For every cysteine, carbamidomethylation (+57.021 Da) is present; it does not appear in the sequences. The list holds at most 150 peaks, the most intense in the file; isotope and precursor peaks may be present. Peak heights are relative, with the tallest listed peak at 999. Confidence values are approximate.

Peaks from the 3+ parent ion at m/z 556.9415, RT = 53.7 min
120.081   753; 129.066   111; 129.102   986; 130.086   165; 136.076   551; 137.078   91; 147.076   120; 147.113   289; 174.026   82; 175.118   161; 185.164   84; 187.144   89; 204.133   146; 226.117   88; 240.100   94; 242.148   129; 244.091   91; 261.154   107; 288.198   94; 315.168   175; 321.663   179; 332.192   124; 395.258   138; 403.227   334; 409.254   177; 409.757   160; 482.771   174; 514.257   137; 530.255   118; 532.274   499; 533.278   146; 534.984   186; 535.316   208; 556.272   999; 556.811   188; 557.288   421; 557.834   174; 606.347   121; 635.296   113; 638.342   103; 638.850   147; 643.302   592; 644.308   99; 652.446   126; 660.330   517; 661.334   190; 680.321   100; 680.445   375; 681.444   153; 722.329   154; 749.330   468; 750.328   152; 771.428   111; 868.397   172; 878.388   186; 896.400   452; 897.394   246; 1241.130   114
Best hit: SSSKTEEFLQEAQGK [secure]
PTMs: none; Theoretical neutral mass: 1667.8002 Da; Precursor error: +1.5 ppm; Intensity explained: 53%; Source protein: 6-phosphogluconate dehydrogenase, decarboxylating (BATR1942_10240, A0ABN3ZBJ5); Protein positions: 35-49; Taxon: Bacillus atrophaeus; Measured neutral mass: 1667.803 Da; Order taken from the database: S1-E7
Peaks accounted for:
y1-H2O: 129.10
imm F: 120.08
y6-NH3: 643.30
y6: 660.33
y5: 532.27
b7: 749.33
b8: 896.40
y4: 403.23
y1: 147.11
y6 M+1: 661.33
b8-H2O: 878.39
y6-H2O(2+): 321.66
y3-NH3: 315.17
a8: 868.40
y1-NH3: 130.09
b7 M+1: 750.33
y5 M+1: 533.28
y2: 204.13
y5-H2O: 514.26
internal LQ: 242.15
y3: 332.19
a2: 147.08
y6-NH3 M+1: 644.31
b3-H2O: 244.09

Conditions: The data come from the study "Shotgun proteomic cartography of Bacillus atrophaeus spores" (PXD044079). This one is from Bacillus atrophaeus ATCC 9372. Experimental condition: strain: ATCC 9372; material: spores; extract: SDS-PAGE single band, trypsin digest. Proteins were proteolysed with trypsin. The instrument was Q Exactive HF.